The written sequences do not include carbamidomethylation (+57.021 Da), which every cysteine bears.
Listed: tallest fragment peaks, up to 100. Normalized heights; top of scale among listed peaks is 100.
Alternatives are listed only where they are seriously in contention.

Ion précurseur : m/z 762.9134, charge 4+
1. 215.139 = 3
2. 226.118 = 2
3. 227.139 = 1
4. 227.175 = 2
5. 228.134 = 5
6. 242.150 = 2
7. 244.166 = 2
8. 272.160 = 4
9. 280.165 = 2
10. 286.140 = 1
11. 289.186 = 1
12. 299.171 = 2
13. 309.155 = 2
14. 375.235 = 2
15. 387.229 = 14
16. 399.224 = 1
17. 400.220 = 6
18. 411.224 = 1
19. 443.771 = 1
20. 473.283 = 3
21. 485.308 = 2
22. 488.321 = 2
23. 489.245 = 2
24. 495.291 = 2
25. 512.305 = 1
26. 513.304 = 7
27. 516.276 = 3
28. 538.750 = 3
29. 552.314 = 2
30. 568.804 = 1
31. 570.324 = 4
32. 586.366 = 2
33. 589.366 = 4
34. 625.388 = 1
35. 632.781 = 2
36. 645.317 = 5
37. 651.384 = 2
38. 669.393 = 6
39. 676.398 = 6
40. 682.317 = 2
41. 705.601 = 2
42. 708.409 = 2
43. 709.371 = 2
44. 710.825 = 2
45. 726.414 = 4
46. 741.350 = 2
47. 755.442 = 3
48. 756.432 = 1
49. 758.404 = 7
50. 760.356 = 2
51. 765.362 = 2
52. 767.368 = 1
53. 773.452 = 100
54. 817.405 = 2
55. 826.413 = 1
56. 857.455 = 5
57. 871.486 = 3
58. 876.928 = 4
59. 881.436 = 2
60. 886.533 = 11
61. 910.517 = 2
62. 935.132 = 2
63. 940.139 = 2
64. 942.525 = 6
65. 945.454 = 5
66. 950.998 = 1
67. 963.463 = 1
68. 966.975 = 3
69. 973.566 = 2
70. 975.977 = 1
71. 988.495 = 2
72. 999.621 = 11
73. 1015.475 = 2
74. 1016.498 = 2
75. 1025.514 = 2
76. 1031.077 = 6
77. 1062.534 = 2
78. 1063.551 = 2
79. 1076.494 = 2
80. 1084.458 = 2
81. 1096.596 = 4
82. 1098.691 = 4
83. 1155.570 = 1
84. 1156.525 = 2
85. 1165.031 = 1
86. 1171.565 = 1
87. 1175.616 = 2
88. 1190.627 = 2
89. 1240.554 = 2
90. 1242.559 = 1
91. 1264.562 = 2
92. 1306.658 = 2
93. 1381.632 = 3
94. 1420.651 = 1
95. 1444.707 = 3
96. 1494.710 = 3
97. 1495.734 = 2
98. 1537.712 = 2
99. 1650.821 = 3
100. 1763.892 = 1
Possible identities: {"TAVQLGVGMMN[Deamidated]GQRPPNPTVLLPSTLVTR": "very high, 98%"}
Elemental formula: C132H226N38O40S2 | Monoisotopic mass: 3047.6260 Da | Error: -0.5 ppm | Intensity explained: 70% | Bond coverage: 19 of 28 | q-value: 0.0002 | Measured neutral mass: 3047.624 Da | Residues whose order the peaks leave open: T1-V3, G12-R14, P15-N17, P18-T19, V27-R29
Annotated peaks: internal TL at 215.139, internal LL at 227.175, internal VQ at 228.134, internal QL at 242.150, a3 at 244.166, b3 at 272.160, internal PST at 286.140, internal AVQ at 299.171, internal PPN at 309.155, y3 at 375.235, y7(2+) at 387.229, internal LPST at 399.224, b4 at 400.220, y8(2+) at 443.771, a5 at 485.308, y4 at 488.321, b5-18 at 495.291, b5 at 513.304, b6-18 at 552.314, b6 at 570.324, y5 at 589.366, b7-18 at 651.384, b7 at 669.393, y6 at 676.398, b8-18 at 708.409, b8 at 726.414, y7-18 at 755.442, y7-17 at 756.432, p-18(4+) at 758.404, y7 at 773.452, b9 at 857.455, b17(2+) at 876.928, y8 at 886.533, b19-18(2+) at 966.975, y18(2+) at 973.566, b19(2+) at 975.977, b10 at 988.495, y9 at 999.621, b20(2+) at 1025.514, y19(2+) at 1031.077, y20(2+) at 1096.596, y10 at 1098.691, y22(2+) at 1190.627, b14 at 1444.707

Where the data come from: The sample was prepared from Cupriavidus necator H16. The sample: strain: H16 (DSM 428); genome: GCA_000009285.2; material: whole cells; setting: chemostat steady state; medium: minimal medium, ammonium limitation (fructose carbon source); dilution rate: 0.20 per hour. Digestion was done with trypsin. Instrument: Q Exactive HF, HCD.